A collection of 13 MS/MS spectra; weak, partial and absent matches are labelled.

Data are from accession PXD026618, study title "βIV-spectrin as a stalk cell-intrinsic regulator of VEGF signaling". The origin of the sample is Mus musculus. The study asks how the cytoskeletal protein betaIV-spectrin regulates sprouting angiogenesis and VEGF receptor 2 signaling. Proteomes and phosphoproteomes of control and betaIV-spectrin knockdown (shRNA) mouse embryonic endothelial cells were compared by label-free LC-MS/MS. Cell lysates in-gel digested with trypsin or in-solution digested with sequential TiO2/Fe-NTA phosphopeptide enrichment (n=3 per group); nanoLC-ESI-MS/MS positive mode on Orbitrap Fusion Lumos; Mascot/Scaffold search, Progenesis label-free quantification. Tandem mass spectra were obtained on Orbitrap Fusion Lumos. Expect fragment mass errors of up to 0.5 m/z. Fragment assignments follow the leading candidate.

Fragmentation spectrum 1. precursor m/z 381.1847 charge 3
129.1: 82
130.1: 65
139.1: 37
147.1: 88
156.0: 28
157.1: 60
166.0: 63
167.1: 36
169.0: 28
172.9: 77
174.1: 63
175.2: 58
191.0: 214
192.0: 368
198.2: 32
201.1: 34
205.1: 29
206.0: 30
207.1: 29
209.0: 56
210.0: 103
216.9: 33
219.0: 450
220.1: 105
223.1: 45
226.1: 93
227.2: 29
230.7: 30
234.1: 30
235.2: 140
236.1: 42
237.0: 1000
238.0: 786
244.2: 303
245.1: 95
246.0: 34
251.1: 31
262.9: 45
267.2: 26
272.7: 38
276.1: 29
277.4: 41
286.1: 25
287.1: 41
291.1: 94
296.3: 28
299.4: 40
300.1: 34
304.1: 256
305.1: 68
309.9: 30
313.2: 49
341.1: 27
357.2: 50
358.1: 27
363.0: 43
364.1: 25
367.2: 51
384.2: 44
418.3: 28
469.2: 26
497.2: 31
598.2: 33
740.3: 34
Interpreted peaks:
mz,ion
129.1,y1-18
147.1,y1
226.1,y2-18
237.0,a2
244.2,y2
304.1,b3-98
357.2,y3
740.3,y7
Peptide: S(+79.97)PHPQSALPK (80%) or SPHPQS(+79.97)ALPK (15%)
Protein: Myb-binding protein 1A (Mybbp1a, Q7TPV4); Organism: Mus musculus

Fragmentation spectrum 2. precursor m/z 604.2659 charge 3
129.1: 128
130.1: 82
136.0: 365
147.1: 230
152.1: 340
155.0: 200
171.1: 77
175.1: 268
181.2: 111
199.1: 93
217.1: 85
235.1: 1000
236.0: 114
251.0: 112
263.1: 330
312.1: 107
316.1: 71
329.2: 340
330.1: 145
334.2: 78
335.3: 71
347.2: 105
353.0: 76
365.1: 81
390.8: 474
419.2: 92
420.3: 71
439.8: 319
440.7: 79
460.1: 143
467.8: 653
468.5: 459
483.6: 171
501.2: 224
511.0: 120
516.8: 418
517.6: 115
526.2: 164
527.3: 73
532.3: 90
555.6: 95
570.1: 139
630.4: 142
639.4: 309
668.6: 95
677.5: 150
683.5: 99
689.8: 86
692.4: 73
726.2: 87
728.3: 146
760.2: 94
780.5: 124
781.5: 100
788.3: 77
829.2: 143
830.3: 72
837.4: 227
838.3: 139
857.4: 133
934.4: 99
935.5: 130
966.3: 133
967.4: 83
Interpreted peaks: no assignments
Peptide: unidentified

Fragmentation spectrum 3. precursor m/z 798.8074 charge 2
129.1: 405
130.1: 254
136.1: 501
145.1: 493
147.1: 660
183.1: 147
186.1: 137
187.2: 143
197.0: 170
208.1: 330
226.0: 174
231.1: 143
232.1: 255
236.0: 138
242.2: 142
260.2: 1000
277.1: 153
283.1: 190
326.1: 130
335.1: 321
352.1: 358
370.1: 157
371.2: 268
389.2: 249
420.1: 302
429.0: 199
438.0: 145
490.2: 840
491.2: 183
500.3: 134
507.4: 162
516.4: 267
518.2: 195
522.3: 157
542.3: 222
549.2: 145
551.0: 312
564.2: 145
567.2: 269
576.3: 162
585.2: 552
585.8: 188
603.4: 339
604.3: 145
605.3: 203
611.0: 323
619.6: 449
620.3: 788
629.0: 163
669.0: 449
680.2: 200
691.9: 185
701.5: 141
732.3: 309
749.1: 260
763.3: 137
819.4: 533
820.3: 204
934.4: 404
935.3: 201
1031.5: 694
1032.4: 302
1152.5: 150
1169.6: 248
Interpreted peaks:
mz,ion
129.1,y1-18
145.1,b2
147.1,y1
232.1,b3
242.2,y2-18
260.2,y2
371.2,y3-18
389.2,y3
490.2,y4
491.2,y4 M+1
516.4,y9^2+
551.0,y10-98^2+
603.4,y5
604.3,y5 M+1
680.2,b7-98
732.3,y6
819.4,y7
820.3,y7 M+1
934.4,y8
935.3,y8 M+1
1031.5,y9
1032.4,y9 M+1
Peptide: SGSS(+79.97)S(+79.97)PDSEITELK (70%) or SGS(+79.97)SS(+79.97)PDSEITELK (15%)
Protein: CTP synthase 1 (Ctps1, P70698); Organism: Mus musculus

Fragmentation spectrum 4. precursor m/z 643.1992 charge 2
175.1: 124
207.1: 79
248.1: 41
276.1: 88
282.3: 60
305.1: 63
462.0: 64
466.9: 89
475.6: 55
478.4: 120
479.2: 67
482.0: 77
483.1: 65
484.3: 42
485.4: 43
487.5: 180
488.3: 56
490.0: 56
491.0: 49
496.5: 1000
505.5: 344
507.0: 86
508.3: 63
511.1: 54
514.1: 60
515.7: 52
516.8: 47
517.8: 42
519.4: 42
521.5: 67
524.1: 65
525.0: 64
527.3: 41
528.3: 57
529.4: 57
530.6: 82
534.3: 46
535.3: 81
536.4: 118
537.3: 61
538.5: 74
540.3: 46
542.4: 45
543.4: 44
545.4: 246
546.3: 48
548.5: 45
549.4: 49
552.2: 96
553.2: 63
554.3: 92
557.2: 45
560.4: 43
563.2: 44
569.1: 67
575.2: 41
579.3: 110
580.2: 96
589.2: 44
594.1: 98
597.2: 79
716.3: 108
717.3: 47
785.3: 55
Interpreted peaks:
mz,ion
175.1,y1
207.1,b2-98
305.1,b2
496.5,y4
511.1,b4-98
579.3,y5-98
594.1,prec-98^2+
716.3,y6-98
717.3,y6-98 M+1
Peptide: S(+79.97)HS(+79.97)HT(+79.97)PSHR (95%)
Protein: Serine/arginine repetitive matrix protein 2 (Srrm2, Q8BTI8); Organism: Mus musculus

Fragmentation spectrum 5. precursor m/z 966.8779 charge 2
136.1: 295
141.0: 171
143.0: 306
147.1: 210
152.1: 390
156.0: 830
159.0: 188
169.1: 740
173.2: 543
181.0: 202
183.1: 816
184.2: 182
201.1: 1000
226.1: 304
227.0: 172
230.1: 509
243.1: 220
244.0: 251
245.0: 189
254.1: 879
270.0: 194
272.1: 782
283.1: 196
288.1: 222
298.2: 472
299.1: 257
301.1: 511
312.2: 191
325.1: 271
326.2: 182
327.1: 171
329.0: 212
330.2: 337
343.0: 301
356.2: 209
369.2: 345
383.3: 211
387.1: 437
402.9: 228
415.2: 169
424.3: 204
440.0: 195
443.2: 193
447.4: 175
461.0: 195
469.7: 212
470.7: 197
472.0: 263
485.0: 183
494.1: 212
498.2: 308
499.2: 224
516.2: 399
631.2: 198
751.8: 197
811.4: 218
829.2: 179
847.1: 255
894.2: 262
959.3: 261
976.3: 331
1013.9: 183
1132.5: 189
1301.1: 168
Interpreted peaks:
mz,ion
156.0,y1
173.2,a2
183.1,b2-18
201.1,b2
243.1,y2
244.0,a3
254.1,b3-18
272.1,b3
312.2,y3-18
325.1,b4-18
330.2,y3
387.1,y4
516.2,y5
631.2,y6
976.3,y9-98
1132.5,y11-98
Peptide: ISAAASDSGVES(+79.97)FDEGSSH (90%)
Protein: Epidermal growth factor receptor kinase substrate 8 (Eps8, Q08509); Organism: Mus musculus

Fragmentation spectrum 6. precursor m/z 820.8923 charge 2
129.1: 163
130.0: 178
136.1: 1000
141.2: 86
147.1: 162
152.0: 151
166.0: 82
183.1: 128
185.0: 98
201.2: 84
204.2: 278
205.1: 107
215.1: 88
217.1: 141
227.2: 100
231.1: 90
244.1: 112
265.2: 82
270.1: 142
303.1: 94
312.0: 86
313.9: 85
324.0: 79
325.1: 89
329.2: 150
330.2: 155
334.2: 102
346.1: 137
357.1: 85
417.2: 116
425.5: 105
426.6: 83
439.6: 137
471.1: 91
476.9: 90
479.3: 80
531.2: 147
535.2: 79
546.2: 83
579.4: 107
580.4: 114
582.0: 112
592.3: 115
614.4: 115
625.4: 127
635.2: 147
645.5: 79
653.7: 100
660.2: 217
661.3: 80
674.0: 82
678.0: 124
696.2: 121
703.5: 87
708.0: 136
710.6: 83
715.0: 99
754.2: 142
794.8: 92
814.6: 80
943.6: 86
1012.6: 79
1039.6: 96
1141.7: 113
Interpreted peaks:
mz,ion
129.1,y1-18
130.0,y1-17
147.1,y1
204.2,y2
270.1,b3-18
303.1,y3
531.2,b5 or y5
660.2,y6
661.3,y6 M+1
943.6,y9
1141.7,y11-98
Peptide: SSLNES(+79.97)LGLEDLVGK (70%) or SS(+79.97)LNESLGLEDLVGK (10%) or S(+79.97)SLNESLGLEDLVGK (10%)
Protein: Sperm-associated antigen 5 (Spag5, Q7TME2); Organism: Mus musculus

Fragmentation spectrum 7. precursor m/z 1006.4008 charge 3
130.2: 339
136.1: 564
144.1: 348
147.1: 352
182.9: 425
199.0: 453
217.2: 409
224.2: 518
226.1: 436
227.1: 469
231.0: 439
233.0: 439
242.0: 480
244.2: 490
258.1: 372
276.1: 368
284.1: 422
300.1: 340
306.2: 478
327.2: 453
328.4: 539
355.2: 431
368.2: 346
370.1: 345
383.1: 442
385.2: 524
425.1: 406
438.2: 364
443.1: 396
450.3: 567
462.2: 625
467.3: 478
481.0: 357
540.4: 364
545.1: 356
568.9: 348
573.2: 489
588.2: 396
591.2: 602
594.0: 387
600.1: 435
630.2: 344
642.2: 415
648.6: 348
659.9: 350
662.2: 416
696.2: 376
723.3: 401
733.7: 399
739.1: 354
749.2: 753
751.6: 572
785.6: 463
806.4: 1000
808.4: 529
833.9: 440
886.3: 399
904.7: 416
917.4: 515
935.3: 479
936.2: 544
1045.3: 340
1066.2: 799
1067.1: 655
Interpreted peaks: no assignments
Peptide: none found

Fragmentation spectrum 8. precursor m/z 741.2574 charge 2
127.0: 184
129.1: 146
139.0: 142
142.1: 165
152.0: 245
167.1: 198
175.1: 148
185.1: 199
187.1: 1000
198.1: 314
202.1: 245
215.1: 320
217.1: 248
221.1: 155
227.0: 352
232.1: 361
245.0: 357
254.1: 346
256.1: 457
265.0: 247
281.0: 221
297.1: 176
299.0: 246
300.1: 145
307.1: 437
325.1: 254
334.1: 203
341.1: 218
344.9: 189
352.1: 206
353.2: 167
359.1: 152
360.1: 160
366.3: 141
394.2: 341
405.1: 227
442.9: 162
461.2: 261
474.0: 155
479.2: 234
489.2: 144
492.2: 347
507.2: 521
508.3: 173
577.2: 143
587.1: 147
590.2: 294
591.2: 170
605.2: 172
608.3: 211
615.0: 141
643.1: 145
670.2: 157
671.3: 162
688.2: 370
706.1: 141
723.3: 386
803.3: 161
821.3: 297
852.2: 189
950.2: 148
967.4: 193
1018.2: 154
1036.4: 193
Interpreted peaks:
mz,ion
167.1,b2-98
232.1,y2
254.1,b3-98
265.0,b2
325.1,b4-98
334.1,b3-18
352.1,b3
405.1,b4-18
492.2,b5-98
590.2,b5
605.2,b6-98
821.3,b8-98
950.2,b9-98
Peptide: S(+79.97)PSAS(+79.97)ITDEDSNV (55%) or SPS(+79.97)AS(+79.97)ITDEDSNV (20%) or S(+79.97)PS(+79.97)ASITDEDSNV (15%)
Protein: Liprin-beta-1 (Ppfibp1, Q8C8U0); Organism: Mus musculus

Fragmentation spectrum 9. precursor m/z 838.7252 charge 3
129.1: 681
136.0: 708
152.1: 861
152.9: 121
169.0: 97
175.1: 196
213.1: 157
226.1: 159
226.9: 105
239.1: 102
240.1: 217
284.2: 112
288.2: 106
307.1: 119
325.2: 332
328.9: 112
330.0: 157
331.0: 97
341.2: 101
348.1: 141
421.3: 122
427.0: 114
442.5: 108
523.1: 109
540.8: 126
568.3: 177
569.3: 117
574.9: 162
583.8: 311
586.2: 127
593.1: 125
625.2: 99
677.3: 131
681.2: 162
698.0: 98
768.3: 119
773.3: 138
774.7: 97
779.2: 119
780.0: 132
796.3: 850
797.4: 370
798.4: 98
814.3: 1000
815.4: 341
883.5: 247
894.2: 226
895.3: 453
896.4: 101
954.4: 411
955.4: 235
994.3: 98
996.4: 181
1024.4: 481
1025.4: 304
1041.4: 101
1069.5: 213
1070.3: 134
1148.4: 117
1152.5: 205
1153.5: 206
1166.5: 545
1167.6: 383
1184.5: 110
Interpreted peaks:
mz,ion
129.1,a1
175.1,y1
239.1,b2-17
288.2,y2
325.2,b3-98
341.2,b6-98^2+
568.3,b5-98
583.8,y11-98^2+ or y10^2+
625.2,b11-98^2+
681.2,b6-98
698.0,y18^3+
779.2,b6
796.3,b7-98
797.4,b7-98 M+1
814.3,y7
815.4,y7 M+1
883.5,y8-98
894.2,b7
895.3,b8-98
896.4,b8-98 M+1
954.4,y9-98
955.4,y9-98 M+1
1024.4,b9-98
1025.4,b9-98 M+1
1069.5,y10-98
1070.3,y10-98 M+1
1152.5,b10-98
Peptide: RVS(+79.97)QDLDVEKPDAS(+79.97)PTSLQLR (99%)
Protein: SAM and SH3 domain-containing protein 1 (Sash1, P59808); Organism: Mus musculus

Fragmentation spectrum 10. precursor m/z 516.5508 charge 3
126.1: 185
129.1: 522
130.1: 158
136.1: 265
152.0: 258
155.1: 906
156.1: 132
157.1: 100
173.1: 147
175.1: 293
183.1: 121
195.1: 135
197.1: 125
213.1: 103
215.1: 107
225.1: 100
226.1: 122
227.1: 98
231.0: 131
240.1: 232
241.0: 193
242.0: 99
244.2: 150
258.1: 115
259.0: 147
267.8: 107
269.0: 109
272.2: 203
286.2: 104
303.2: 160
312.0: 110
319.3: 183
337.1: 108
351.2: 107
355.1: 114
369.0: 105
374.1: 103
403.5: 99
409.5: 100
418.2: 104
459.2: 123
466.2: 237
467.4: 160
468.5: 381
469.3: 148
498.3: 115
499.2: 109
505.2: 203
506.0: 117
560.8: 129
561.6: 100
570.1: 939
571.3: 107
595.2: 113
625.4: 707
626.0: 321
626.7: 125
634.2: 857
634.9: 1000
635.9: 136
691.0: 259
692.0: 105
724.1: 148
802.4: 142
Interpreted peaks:
mz,ion
136.1,Y immonium
175.1,y1
183.1,b2-98
303.2,y2
466.2,y3
505.2,y7^2+
570.1,y8^2+
595.2,y4
625.4,y9-18^2+
634.2,y9^2+
691.0,y10^2+
Peptide: S(+79.97)IEEREEEYQR (99%)

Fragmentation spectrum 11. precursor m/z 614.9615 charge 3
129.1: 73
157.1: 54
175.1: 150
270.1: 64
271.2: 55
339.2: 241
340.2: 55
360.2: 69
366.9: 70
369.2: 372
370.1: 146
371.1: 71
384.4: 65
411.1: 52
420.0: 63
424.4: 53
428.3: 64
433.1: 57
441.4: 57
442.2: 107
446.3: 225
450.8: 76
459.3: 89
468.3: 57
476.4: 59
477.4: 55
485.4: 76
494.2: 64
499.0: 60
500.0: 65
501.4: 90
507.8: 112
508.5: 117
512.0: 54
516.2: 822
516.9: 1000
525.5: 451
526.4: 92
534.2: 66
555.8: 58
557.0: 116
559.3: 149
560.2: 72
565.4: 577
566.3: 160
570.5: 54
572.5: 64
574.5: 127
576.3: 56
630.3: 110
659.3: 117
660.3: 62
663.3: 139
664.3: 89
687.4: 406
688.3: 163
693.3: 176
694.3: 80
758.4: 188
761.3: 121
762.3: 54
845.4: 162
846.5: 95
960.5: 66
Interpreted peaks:
mz,ion
129.1,a1
157.1,y1-18
175.1,y1
270.1,y2-18
428.3,y4-18
442.2,b7^2+
446.3,y4
450.8,b8-98^2+
494.2,b9-98^2+
501.4,b4
534.2,b9-18^2+
557.0,b16^3+ or y16-18^3+
559.3,y5
560.2,y5 M+1
630.3,y6
663.3,y13-17^2+ or y13-18^2+
687.4,y7
688.3,y7 M+1
758.4,y8
845.4,y9
846.5,y9 M+1
960.5,y10
Peptide: RKESS(+79.97)NTDSAGALGTLR (60%) or RKES(+79.97)SNTDSAGALGTLR (20%) or RKESSNT(+79.97)DSAGALGTLR (20%)
Protein: Nitric oxide synthase 3 (Nos3, P70313); Organism: Mus musculus

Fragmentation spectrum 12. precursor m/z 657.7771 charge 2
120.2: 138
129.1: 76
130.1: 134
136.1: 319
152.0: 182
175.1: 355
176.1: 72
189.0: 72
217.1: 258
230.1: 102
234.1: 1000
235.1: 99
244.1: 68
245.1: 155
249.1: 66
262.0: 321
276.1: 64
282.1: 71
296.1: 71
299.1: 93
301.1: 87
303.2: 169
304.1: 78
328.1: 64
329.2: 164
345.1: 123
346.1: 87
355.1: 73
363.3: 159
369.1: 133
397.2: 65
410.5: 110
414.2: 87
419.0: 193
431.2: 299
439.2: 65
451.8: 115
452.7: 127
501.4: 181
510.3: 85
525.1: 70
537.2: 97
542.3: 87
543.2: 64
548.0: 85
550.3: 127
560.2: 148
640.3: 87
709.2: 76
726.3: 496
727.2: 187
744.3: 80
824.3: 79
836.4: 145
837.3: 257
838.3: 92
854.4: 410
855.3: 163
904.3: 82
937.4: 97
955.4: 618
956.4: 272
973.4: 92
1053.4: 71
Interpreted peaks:
mz,ion
175.1,y1
234.1,a2
244.1,b2-18
245.1,b2-17
262.0,b2
303.2,y2
329.2,y5^2+
345.1,b3-18
414.2,y3-17
431.2,y3
560.2,y4 or b5-98
726.3,y6-98
727.2,y6-98 M+1
824.3,y6
854.4,y7-98
855.3,y7-98 M+1
955.4,y8-98
956.4,y8-98 M+1
1053.4,y8
Peptide: NFTQS(+79.97)PEQQR (95%) or NFT(+79.97)QSPEQQR (5%)
Protein: General receptor for phosphoinositides 1-associated scaffold protein (Tamalin, Q9JJA9); Organism: Mus musculus

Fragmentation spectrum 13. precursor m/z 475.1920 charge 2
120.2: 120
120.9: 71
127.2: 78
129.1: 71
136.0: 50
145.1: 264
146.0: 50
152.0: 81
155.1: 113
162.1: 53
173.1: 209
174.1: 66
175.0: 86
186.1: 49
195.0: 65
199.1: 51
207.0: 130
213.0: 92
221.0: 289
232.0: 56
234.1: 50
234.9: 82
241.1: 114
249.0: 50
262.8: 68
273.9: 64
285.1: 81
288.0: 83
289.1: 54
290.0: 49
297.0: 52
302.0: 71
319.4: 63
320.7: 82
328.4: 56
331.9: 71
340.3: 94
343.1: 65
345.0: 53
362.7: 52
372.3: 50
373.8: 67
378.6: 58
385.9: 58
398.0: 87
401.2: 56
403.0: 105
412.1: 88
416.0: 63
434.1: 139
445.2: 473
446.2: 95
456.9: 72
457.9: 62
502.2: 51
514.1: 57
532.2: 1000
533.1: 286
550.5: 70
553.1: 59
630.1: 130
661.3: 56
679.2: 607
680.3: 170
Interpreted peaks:
mz,ion
120.2,F immonium
145.1,a2
155.1,b2-18
173.1,b2
175.0,y1
232.0,y2
340.3,y7-98^2+
445.2,y5-98
532.2,y6-98
630.1,y6
679.2,y7-98
680.3,y7-98 M+1
Peptide: ATFSGS(+79.97)SGR (70%) or ATFS(+79.97)GSSGR (15%) or ATFSGSS(+79.97)GR (15%)
Protein: Insulin receptor substrate 2 (Irs2, P81122); Organism: Mus musculus